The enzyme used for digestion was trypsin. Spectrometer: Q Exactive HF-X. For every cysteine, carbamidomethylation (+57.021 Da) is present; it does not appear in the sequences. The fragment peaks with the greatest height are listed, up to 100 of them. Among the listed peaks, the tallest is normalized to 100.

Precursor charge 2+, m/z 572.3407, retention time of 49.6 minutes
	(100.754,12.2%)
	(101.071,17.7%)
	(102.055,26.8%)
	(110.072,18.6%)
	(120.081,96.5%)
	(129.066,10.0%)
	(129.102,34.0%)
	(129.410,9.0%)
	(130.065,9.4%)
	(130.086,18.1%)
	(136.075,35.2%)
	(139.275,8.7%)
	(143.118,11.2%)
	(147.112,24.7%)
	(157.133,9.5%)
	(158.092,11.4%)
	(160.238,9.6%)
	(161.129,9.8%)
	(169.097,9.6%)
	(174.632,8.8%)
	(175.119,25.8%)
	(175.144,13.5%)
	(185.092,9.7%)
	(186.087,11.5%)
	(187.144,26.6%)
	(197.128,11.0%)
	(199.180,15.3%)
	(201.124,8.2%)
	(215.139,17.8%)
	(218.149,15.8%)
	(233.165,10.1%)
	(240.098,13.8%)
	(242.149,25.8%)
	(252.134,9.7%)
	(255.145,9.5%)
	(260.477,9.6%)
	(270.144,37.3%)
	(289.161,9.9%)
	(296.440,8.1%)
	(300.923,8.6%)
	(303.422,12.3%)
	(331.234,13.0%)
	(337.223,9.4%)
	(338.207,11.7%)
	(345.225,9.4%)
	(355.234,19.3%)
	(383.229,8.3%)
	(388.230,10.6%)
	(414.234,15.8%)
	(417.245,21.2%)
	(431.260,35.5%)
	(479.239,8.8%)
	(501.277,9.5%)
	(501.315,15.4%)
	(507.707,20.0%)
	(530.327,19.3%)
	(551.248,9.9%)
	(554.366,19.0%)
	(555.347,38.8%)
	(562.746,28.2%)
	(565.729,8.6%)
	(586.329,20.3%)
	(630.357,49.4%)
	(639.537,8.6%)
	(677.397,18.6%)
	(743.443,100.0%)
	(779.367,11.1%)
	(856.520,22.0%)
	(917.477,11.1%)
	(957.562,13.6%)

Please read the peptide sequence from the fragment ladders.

Converting the precursor at m/z 572.3407 (2+) to neutral mass gives 1142.667 Da.

Beginning at water plus a proton (19.018), read the y ions from the C-terminus:
y1 175.119: +156.101 = R
y2 289.161: +114.042 = N
y3 388.230: +99.069 = V
y4 501.315: +113.085 = L/I
y5 630.357: +129.042 = E
y6 743.443: +113.086 = L/I
y7 856.520: +113.077 = L/I
y8 957.562: +101.042 = T
MH+ - last y ion: 186.11 = a gap consistent with S + V

Partial sequence: <186.11>TLLELVNR. L stands for leucine or isoleucine, which have the same mass.

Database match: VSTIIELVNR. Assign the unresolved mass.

186.11 Da is VS, whose residues add up to 186.100.
Calculated mass 1142.666 Da; observed 1142.667 Da.

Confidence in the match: 0.99
Fragment ions:
y6: 743.443
y5: 630.357
b3-H2O: 270.144
imm. E: 102.055
y1: 175.119
y7: 856.520
y4: 501.315
y8: 957.562
y1-NH3: 158.092
y3: 388.230
y2: 289.161
b2-H2O: 169.097
b4-H2O: 383.229